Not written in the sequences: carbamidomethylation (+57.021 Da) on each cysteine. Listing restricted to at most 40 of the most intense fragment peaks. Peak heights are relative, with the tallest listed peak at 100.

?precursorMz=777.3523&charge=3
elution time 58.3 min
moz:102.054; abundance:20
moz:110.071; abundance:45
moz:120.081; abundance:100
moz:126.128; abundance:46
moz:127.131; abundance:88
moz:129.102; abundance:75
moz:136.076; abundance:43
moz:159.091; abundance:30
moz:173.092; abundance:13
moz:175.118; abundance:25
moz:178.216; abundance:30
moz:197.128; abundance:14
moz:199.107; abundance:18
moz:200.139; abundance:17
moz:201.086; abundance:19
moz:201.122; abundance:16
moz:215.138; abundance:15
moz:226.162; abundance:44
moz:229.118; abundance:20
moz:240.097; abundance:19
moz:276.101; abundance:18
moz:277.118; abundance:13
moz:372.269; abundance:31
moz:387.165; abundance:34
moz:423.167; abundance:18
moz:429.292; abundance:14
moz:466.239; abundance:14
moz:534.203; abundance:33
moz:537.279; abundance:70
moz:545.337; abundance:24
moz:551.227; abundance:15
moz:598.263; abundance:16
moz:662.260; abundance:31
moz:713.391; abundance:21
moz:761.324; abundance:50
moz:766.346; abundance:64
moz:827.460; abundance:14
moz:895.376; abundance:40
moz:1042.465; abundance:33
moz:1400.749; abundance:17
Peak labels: 102.05 -> E immonium, 120.08 -> F immonium, 173.09 -> int(EA-CO), 175.12 -> y1, 201.09 -> int(EA), 201.12 -> int(VE-CO), 229.12 -> int(VE), 240.10 -> b2, 276.10 -> int(M[+15.9949]Q), 277.12 -> int(FE), 387.17 -> b3, 423.17 -> int(QFM[+15.9949]), 466.24 -> y4, 534.20 -> b4, 537.28 -> y5, 551.23 -> int(QFM[+15.9949]Q), 598.26 -> b5-CH4SO, 662.26 -> b5, 761.32 -> b6, 766.35 -> y8, 895.38 -> y9, 1042.47 -> y10
Shortlist:
1) [-17.0265]-QQFM[+15.9949]QVVEAEVFEGGDAGFSR 0.99
Modified residues: cyclisation to pyroglutamate on the N-terminus and oxidation on M4 | Elemental formula: C102H148N26O35S | Mass error: +1.3 ppm | Bond coverage: 11 of 20 | Protein match: EF-hand domain-containing protein (KCV87_01120, A0AA45L7K1) | Protein's organism: Actinosynnema pretiosum | Precursor neutral mass: 2329.035 Da

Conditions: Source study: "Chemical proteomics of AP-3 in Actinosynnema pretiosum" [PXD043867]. The sample is from Actinosynnema pretiosum. The study asks which proteins of the ansamitocin P-3 (AP-3) producer Actinosynnema pretiosum bind its own product. Cell lysates were photo-crosslinked with an AP-3-derived diazirine-alkyne probe (QG-YNE) or a control probe lacking AP-3 (dead-YNE), enriched on streptavidin, and compared by TMT 2-plex in three assays with different UV exposure times. The sample: strain: ATCC 31280; material: mycelium cell lysate; genotype: wild type; extract: photoaffinity probe pull-down, streptavidin enrichment; tmt mix: dead-YNE control probe (126) and QG-YNE AP-3 probe (127). Protease used: trypsin. MS instrument: Orbitrap Fusion Lumos | fragmentation: HCD.